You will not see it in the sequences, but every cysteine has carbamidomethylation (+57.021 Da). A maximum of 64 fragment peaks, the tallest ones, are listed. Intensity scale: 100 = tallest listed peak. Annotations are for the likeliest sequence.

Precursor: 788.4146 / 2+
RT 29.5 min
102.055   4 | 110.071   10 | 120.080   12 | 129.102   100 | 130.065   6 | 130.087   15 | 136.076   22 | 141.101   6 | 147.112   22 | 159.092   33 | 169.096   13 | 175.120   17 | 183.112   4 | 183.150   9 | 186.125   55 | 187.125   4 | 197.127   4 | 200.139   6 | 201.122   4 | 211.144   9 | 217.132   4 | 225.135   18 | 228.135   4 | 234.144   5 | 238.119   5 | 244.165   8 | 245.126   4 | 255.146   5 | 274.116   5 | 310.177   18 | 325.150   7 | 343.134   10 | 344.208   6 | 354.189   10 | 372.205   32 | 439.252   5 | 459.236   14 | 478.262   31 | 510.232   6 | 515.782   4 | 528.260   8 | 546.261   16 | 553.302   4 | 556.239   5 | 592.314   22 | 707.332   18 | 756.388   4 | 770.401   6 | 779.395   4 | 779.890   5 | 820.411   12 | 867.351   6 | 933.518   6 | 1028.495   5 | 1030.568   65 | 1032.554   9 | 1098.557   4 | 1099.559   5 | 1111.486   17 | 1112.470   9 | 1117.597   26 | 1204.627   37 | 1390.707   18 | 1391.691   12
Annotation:
147.112	y(1) +K
310.177	y(2) +Y
478.262	y(4) +PA
592.314	y(5) +N
707.332	y(6) +D
820.411	y(7) +I
933.518	y(8) +L
1030.568	y(9) +P
515.782	y(9)++
1117.597	y(10) +S
1204.627	y(11) +S
1390.707	y(12) +W
186.125	b(2) +GK
372.205	b(3) +W
459.236	b(4) +S
546.261	b(5) +S
1098.557	b(10)
129.102	y(1)-H2O
130.087	y(1)-NH3
1099.559	y(10)-H2O
169.096	b(2)-NH3
354.189	b(3)-H2O
528.260	b(5)-H2O
344.208	a(3)
779.395	p-H2O++
779.890	p-NH3++
183.150	PL-CO internal
211.144	PL internal
553.302	PLIDN internal
136.076	imm Y
159.092	imm W
Candidate: GKWSSPLIDNPAYK
P(correct): 99%
Also possible: nothing close
Calculated mass: 1574.8093 Da; Mass error: +3.4 ppm; Matched intensity: 73%; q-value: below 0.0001; Measured neutral mass: 1574.815 Da; Order not shown by the fragments: G1-K2, P11-A12

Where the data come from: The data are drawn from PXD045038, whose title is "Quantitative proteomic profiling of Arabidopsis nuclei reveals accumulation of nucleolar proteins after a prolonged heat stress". Sample origin: Arabidopsis thaliana. Sample details: strain: Col-0; material: seedling nuclei; time: 15-day-old seedlings; medium: MS medium with 1% sucrose; extract: nuclear protein extract. The protease here was trypsin. Acquisition was done on Q Exactive Plus.